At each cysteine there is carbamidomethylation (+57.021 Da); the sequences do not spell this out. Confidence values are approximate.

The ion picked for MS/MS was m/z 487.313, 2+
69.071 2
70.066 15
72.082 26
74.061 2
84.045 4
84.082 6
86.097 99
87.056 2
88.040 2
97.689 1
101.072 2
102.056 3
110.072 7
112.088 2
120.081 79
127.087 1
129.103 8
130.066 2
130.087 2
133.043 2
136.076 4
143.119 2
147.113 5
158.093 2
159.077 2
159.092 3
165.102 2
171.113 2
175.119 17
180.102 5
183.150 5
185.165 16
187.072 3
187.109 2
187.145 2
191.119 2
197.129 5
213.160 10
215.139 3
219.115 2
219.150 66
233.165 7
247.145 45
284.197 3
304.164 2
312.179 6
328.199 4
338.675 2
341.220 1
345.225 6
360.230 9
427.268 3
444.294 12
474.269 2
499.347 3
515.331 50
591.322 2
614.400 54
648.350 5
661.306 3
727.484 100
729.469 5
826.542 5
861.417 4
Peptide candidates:
* FVIVAVGLR 0.99
Formula: C47H80N12O10
Monoisotopic mass: 972.6120 Da
Explained intensity: 80%
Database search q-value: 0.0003
Protein match: UDP-N-acetylenolpyruvoylglucosamine reductase (murB, A0ABD0BVP8)
Position in protein: 171-179
Observed mass: 972.611 Da
Order taken from the database: F1-V2, G7-L8
Marked peaks:
* 727.48 = y7
* 86.10 = imm. L/I
* 120.08 = imm. F
* 219.15 = a2
* 614.40 = y6
* 515.33 = y5
* 247.15 = b2
* 72.08 = imm. V
* 175.12 = y1
* 185.17 = int VI-CO
* 444.29 = y4
* 213.16 = int VI
* 360.23 = b3
* 345.23 = y3
* 328.20 = y3-NH3
* 284.20 = int IVA
* 427.27 = y4-NH3
* 158.09 = y1-NH3
* 171.11 = int VA
* 112.09 = imm. R-NH3
* 143.12 = int VA-CO
* 341.22 = int AVGL

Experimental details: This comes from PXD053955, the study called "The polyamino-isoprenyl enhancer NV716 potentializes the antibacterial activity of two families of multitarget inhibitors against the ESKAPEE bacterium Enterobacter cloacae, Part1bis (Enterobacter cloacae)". Organism of origin: Enterobacter cloacae. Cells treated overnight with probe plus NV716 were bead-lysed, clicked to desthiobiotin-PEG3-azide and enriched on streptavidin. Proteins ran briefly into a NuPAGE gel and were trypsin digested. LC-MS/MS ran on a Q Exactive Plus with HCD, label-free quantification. The sample: strain: ATCC 23355; material: cell lysate; extract: streptavidin enrichment of click-labelled proteins. The proteins had been digested by trypsin. The experiment used Q Exactive Plus as its mass spectrometer. Peaks come from MaxQuant's processed lists, in which most multiply charged fragments are given as 1+.